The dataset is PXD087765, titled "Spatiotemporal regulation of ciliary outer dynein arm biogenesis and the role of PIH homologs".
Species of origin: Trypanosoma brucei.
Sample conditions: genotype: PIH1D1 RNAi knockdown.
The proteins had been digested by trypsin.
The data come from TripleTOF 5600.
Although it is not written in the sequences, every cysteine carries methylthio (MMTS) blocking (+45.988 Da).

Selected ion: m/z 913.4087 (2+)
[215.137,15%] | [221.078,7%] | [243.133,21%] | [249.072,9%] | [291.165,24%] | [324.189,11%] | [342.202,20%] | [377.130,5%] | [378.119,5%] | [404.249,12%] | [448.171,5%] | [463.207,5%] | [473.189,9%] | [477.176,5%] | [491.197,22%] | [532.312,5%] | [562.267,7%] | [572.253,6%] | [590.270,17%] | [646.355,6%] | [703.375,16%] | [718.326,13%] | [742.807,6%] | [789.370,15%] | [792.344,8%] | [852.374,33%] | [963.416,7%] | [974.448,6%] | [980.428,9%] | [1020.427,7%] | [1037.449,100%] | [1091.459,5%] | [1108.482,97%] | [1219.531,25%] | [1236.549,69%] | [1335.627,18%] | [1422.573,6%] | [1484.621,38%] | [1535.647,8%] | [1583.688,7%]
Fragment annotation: a2 at 215.137, internal-VC-CO at 221.078, b2 at 243.133, internal-VC at 249.072, y3 at 291.165, b3-H2O at 324.189, b3 at 342.202, internal-CVQ at 377.130, y4 at 404.249, internal-CVQA at 448.171, a4 at 463.207, b4-H2O at 473.189, b4 at 491.197, y5 at 532.312, a5 at 562.267, b5-H2O at 572.253, b5 at 590.270, y6 at 646.355, y7 at 703.375, b6 at 718.326, y14++ at 742.807, b7 at 789.370, y15++ at 792.344, y8 at 852.374, y9-NH3 at 963.416, b9 at 974.448, y9 at 980.428, y10-NH3 at 1020.427, y10 at 1037.449, y11-NH3 at 1091.459, y11 at 1108.482, y12-NH3 at 1219.531, y12 at 1236.549, y13 at 1335.627, b13 at 1422.573, y14 at 1484.621, b14 at 1535.647, y15 at 1583.688
Sequences that fit:
1. EIVCVQAGQCGNQIGSK - firm, 99%
Elemental formula: C72H124N22O25S4; Error: +2.1 ppm; Explained intensity: 99%; Bond coverage: 13 of 16; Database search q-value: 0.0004; Protein match: Tubulin beta chain (TB927.1.2330, Q4GYY6); Protein positions: 3-19; Taxon: Trypanosoma brucei; Measured neutral mass: 1824.803 Da; Order taken from the database: E1-I2, G15-K17